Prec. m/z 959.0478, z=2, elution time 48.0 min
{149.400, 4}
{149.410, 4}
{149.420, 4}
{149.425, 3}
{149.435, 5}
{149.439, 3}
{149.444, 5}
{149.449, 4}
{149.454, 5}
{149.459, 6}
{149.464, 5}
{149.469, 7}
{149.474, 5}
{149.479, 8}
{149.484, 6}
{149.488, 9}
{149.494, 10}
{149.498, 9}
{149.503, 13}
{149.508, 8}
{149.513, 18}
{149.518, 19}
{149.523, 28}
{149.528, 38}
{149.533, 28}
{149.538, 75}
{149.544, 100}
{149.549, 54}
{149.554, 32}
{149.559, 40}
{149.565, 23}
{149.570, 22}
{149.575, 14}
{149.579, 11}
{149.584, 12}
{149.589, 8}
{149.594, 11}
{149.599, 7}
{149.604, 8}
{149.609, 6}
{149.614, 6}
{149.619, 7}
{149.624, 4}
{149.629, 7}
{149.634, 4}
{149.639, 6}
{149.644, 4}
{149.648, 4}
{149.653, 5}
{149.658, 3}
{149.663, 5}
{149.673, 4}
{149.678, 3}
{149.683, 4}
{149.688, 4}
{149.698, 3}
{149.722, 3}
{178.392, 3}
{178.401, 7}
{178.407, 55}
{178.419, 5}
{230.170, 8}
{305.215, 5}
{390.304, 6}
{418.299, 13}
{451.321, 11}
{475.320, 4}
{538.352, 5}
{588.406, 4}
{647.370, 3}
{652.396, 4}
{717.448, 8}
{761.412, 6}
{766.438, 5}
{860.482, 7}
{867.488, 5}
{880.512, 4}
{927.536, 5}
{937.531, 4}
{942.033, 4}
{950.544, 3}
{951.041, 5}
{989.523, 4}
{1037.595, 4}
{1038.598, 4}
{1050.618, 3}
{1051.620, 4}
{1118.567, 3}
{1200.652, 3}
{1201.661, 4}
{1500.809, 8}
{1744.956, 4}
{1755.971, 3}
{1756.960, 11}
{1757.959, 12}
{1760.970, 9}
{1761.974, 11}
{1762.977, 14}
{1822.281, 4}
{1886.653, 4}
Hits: {"(+304.21)-IGLEYGLTNNSK(+304.21)": "high, 90%"}
Chemical formula: C73[13C]14H143N17[15N]4O26 | Theoretical neutral mass: 1916.0864 Da | Cleavages seen: 11 of 11 | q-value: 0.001 | Protein: Cell division cycle protein 16 homolog (CDC16, Q13042) | Protein positions: 374-385 | Residues whose order the peaks leave open: none
Explained peaks: {"451.321": "y(1)", "538.352": "y(2)", "652.396": "y(3)", "766.438": "y(4)", "867.488": "y(5)", "1037.595": "y(7)", "1200.652": "y(8)", "418.299": "b(1)", "475.320": "b(2)", "588.406": "b(3)", "717.448": "b(4)", "880.512": "b(5)", "937.531": "b(6)", "1050.618": "b(7)", "390.304": "a(1)", "950.544": "p-17^2", "305.215": "whole tag", "951.041": "p-17^2 iso1", "1038.598": "y(7) iso1", "1051.620": "b(7) iso1", "1201.661": "y(8) iso1"}

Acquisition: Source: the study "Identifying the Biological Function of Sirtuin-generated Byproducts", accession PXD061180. The sample originates from Homo sapiens. The sample: strain: HCT116; material: cell lysate; extract: soluble fraction after 48-58 °C heat gradient; multiplexed treatments: water control, O-acetyl-ADP-ribose, ADP-ribose, nicotinamide, NAD, AMP (1 mM each). The protease here was trypsin. Note that the data were acquired on Orbitrap Fusion Lumos with HCD fragmentation.